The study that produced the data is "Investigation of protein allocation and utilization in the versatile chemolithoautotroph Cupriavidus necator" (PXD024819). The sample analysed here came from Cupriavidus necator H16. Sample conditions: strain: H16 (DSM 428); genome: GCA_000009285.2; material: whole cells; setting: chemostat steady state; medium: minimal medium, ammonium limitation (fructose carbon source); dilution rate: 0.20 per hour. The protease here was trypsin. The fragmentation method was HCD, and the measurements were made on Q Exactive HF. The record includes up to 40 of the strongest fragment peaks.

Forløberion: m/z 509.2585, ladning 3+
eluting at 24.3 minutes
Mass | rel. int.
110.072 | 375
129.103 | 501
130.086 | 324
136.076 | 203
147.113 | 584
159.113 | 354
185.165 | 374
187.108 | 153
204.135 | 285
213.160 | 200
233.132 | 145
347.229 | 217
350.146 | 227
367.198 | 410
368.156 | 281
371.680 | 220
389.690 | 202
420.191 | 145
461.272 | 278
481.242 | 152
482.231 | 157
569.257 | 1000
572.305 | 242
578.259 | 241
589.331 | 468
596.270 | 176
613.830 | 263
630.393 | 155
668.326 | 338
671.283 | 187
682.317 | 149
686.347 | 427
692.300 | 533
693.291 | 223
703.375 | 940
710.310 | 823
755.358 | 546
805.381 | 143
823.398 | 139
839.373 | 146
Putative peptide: ETHIDNLNQNSLK
Certainty: very strong, 99%
Molecular formula: C63H104N20O24; Monoisotopic mass: 1524.7532 Da; Precursor mass error: +0.3 ppm; Intensity explained: 58%; Source protein: Alanine--tRNA ligase (alaS, Q0K823); Position in protein: 266-278; Measured neutral mass: 1524.754 Da; Order not fixed by the main ion series: E1-H3, S11-L12
Assigned peaks: 110.072 = Imm-H, 129.103 = y1-H2O, 130.086 = y1-NH3, 147.113 = y1, 347.229 = y3, 350.146 = b3-H2O, 368.156 = b3, 461.272 = y4, 481.242 = b4, 572.305 = y5-NH3, 578.259 = b5-H2O, 589.331 = y5, 596.270 = b5, 682.317 = a6, 686.347 = y6-NH3, 692.300 = b6-H2O, 693.291 = b6-NH3, 703.375 = y6, 710.310 = b6, 805.381 = b7-H2O, 823.398 = b7
Another precursor seems to contribute: M(+15.99)IDHTGVSVSDYGK [z=3] - 204.135 = y2, 367.198 = y3, 569.257 = y5, 668.326 = y6, 671.283 = b6, 755.358 = y7